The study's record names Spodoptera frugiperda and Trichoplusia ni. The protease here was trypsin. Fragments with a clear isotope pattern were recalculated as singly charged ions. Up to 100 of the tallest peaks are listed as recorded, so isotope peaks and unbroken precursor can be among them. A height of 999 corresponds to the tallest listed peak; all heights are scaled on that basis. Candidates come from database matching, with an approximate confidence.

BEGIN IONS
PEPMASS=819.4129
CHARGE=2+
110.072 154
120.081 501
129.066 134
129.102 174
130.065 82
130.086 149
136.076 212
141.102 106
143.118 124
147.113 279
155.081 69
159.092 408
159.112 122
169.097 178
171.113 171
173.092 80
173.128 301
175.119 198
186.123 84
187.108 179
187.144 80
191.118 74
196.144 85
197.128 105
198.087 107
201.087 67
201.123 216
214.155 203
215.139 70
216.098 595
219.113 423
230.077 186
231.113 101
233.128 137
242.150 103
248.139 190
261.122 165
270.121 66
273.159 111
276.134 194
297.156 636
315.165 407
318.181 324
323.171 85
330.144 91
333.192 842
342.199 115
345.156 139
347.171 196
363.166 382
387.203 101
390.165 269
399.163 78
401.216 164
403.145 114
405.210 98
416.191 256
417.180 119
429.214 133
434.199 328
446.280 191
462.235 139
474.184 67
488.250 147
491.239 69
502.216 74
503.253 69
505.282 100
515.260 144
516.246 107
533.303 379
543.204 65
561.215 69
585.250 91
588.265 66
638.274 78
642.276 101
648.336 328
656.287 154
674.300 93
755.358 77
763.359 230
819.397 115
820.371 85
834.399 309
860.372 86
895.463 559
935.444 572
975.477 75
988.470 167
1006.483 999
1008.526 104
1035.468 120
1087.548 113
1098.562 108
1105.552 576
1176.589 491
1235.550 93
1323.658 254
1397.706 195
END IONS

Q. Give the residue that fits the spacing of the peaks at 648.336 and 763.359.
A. Gap: 115.023 | Match: aspartate (D) | Residue mass: 115.027

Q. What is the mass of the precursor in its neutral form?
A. It is 1636.811 Da, since (m/z − 1.00728) × 2 gives that value.

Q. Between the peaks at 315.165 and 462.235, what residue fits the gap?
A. A difference of 147.070 is observed; it matches phenylalanine (F), residue mass 147.068.

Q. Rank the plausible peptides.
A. VSQFAVATADDSLWK
Estimated probability: 0.99
Next best: -

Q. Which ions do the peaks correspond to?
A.
| m/z | ion |
|---|---|
| 120.081 | Imm-F |
| 129.102 | y1-H2O |
| 130.086 | y1-NH3 |
| 143.118 | internal AV-CO |
| 147.113 | y1 |
| 155.081 | internal AT-H2O |
| 159.092 | Imm-W |
| 159.112 | a2 |
| 169.097 | b2-H2O |
| 171.113 | internal AV |
| 173.092 | internal AT |
| 173.128 | internal SL-CO |
| 187.108 | b2 |
| 191.118 | internal FA-CO |
| 198.087 | internal SQ-H2O |
| 201.123 | internal SL |
| 216.098 | internal SQ |
| 219.113 | internal FA |
| 242.150 | internal AVA |
| 248.139 | internal QF-CO |
| 276.134 | internal QF |
| 297.156 | b3-H2O |
| 315.165 | b3 |
| 318.181 | internal FAV |
| 333.192 | y2 |
| 345.156 | internal SQF-H2O |
| 347.171 | internal QFA |
| 363.166 | internal SQF |
| 387.203 | internal SLW |
| 403.145 | internal TADD |
| 446.280 | y3 |
| 462.235 | b4 |
| 515.260 | b5-H2O |
| 516.246 | b5-NH3 |
| 533.303 | y4 |
| 648.336 | y5 |
| 763.359 | y6 |
| 834.399 | y7 |
| 935.444 | y8 |
| 988.470 | y9-H2O |
| 1006.483 | y9 |
| 1087.548 | y10-H2O |
| 1105.552 | y10 |
| 1176.589 | y11 |
| 1323.658 | y12 |